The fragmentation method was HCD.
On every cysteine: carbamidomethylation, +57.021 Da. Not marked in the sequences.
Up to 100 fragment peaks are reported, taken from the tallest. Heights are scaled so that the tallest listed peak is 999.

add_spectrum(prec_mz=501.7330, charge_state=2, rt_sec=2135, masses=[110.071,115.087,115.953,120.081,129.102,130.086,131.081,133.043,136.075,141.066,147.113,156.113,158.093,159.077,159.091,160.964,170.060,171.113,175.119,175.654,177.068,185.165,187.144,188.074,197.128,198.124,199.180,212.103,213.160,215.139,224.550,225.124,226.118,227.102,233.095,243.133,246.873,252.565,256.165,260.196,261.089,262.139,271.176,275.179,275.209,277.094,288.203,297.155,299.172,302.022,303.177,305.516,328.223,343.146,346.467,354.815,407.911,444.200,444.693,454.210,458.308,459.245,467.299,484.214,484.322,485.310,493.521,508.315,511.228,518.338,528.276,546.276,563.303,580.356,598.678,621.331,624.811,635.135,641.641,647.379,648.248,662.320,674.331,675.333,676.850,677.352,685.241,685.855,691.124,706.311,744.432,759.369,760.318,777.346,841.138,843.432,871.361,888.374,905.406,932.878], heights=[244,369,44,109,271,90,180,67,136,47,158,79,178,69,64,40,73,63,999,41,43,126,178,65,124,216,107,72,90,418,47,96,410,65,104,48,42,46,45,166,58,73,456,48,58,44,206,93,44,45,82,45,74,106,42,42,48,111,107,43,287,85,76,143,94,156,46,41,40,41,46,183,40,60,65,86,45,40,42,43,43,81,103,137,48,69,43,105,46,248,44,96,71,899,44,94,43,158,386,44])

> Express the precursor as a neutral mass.
1001.451 Da, found by subtracting 1.00728 from the m/z and multiplying the difference by 2.

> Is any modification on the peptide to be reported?
No modifications to list.

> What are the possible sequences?
PQACSHFR - near certain

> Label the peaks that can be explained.
175.119: y1
777.346: y6
226.118: b2
905.406: y7
706.311: y5
110.071: H immonium
198.124: a2
546.276: y4
158.093: y1-NH3
888.374: y7-NH3
444.200: y7-H2O(2+)
120.081: F immonium
444.693: y7-NH3(2+)
297.155: b3
459.245: y3
760.318: y6-NH3
133.043: C(cam) immonium

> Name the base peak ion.
The signal at m/z 175.119 is annotated y1: the last residue (R), charge 1+.